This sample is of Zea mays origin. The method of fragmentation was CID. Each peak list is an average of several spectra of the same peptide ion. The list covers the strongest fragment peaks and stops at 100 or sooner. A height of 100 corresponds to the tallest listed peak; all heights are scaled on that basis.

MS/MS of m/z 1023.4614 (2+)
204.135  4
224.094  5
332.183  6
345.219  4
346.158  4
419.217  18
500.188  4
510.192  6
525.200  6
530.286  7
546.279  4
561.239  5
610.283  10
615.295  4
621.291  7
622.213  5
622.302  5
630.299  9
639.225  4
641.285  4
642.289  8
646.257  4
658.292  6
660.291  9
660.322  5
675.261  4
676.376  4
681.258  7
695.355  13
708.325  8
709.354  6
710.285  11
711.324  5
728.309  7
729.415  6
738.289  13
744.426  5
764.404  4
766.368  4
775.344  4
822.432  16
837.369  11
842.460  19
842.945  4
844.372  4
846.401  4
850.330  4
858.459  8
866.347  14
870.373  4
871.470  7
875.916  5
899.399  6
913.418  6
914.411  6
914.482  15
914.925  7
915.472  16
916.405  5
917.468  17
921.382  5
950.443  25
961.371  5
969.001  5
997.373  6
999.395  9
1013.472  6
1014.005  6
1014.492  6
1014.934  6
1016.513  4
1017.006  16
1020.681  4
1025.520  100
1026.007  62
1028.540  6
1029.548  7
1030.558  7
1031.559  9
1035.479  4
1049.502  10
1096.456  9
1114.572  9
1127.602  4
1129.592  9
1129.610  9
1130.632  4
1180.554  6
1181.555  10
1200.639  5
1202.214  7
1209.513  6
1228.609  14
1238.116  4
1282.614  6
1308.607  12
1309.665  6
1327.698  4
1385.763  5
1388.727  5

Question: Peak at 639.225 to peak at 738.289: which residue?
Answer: Spacing 99.064 -> valine (V), residue mass 99.068.

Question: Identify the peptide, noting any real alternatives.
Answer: GYSSEDVQMVIESMASQGK
Confidence in the match: almost certain
Lower-ranked matches: none

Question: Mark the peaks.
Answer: 204.135 [y_2]; 332.183 [y_3]; 419.217 [y_4]; 621.291 [y_6]; 622.302 [y_6 isotope]; 639.225 [b_6]; 695.355 [y_13-H2O^2]; 708.325 [y_7]; 710.285 [a_7]; 738.289 [b_7]; 837.369 [y_8]; 866.347 [b_8]; 913.418 [y_17^2]; 950.443 [y_9]; 997.373 [b_9]; 1014.934 [precursor-NH3^2]; 1049.502 [y_10]; 1096.456 [b_10]; 1180.554 [y_11]; 1209.513 [b_11]; 1308.607 [y_12]

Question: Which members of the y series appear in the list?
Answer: y2, y3, y4, y6, y7, y8, y9, y10, y11, y12 and y17.

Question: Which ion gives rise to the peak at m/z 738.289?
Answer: m/z 738.289 corresponds to b_7, i.e. the first 7 residues (GYSSEDV), charge 1+.

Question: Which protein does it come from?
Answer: Ferredoxin-dependent glutamate synthase, chloroplastic (GLSF, P23225), residues 552 to 570.

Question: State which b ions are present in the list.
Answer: b6, b7, b8, b9, b10 and b11.